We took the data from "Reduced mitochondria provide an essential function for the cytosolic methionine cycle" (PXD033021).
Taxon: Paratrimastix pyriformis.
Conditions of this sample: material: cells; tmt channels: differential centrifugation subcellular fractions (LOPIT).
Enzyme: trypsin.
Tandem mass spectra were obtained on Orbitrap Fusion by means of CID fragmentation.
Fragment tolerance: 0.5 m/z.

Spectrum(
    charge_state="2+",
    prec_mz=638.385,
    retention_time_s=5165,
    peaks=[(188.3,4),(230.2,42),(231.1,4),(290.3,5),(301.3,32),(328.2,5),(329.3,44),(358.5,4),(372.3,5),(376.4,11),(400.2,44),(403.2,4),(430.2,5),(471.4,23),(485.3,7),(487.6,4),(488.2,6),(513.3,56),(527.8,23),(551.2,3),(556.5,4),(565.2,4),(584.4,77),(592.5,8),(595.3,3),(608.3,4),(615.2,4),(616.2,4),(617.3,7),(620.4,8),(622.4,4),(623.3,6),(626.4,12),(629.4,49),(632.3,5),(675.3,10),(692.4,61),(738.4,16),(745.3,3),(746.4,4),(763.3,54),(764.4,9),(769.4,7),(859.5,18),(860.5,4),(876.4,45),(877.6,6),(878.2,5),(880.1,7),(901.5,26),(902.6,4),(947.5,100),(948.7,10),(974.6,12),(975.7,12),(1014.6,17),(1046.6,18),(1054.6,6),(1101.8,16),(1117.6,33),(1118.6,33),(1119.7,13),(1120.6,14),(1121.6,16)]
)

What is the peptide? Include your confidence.
[+229.1629]-VAIAPGYISR
Certainty: 0.99

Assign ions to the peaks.
mz,ion
595.3,y5
692.4,y6
763.3,y7
876.4,y8
947.5,y9
329.3,b1
400.2,b2
513.3,b3
584.4,b4
738.4,b6
901.5,b7
1014.6,b8
1101.8,b9
675.3,y6-NH3
745.3,y7-H2O
746.4,y7-NH3
859.5,y8-NH3
301.3,a1
372.3,a2
485.3,a3
556.5,a4
629.4,precursor-H2O++
764.4,y7 isotope
860.5,y8-NH3 isotope
877.6,y8 isotope
902.6,b7 isotope
948.7,y9 isotope

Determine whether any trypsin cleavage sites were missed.
It has none.

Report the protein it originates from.
dolichyl-diphosphooligosaccharide--protein glycotransferase (PAPYR_2101, A0ABQ8UQT7), residues 987 to 996; it is shared, with other genes numbering 1.

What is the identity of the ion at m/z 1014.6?
For m/z 1014.6, the assignment is b8: the first 8 residues (VAIAPGYI), charge 1+.